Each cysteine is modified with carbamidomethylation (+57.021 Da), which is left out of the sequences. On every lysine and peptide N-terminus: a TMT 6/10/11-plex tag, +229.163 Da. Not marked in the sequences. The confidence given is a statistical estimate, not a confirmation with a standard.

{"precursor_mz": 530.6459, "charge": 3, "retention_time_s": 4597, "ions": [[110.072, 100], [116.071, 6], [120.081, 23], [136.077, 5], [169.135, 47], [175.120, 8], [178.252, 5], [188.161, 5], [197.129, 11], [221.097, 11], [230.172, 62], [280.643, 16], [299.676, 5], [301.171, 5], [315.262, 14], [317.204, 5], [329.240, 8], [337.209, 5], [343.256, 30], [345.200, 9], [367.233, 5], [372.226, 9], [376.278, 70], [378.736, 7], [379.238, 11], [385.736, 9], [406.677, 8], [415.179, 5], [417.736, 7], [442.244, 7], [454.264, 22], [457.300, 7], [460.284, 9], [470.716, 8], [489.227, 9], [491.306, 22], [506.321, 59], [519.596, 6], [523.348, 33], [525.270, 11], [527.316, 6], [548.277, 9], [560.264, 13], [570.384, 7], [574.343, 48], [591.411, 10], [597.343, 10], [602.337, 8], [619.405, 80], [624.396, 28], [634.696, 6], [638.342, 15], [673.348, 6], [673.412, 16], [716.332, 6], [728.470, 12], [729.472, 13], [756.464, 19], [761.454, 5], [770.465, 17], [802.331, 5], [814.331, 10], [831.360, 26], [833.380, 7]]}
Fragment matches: {"376.28": "y1 +K", "491.31": "y2 +D", "638.34": "y3 +M[+15.9949]", "417.74": "y5 2+ +PV", "343.26": "b1 +I", "506.32": "b2 +Y", "619.41": "b3 +L", "756.46": "b4 +H", "378.74": "b4 2+", "574.34": "y3-CH4SO", "673.41": "y4-CH4SO", "770.47": "y5-CH4SO", "385.74": "y5-CH4SO 2+", "315.26": "a1", "591.41": "a3", "728.47": "a4", "169.14": "int(PV-CO)", "197.13": "int(PV)", "110.07": "imm(H)", "136.08": "imm(Y)", "230.17": "tag ion"}
Potential peptides:
#1 IYLHPVM[+15.9949]DK - confident
Mods: oxidation on M7
Theoretical neutral mass: 1588.9053 Da
Source protein: 4Fe-4S ferredoxin-type domain-containing protein (Dhaf_1875, B8FQM6)
Residues: 233-241
Taxon: Desulfitobacterium hafniense
Observed mass: 1588.916 Da

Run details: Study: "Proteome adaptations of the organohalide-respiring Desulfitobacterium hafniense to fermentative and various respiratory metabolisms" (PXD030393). The sample is from Desulfitobacterium hafniense DCB-2. Experimental condition: strain: DCB-2; material: cells; extract: OFF-Gel peptide fraction; fraction: 09. The sample was digested using trypsin. Instrument = Orbitrap Fusion Lumos; fragmentation = HCD.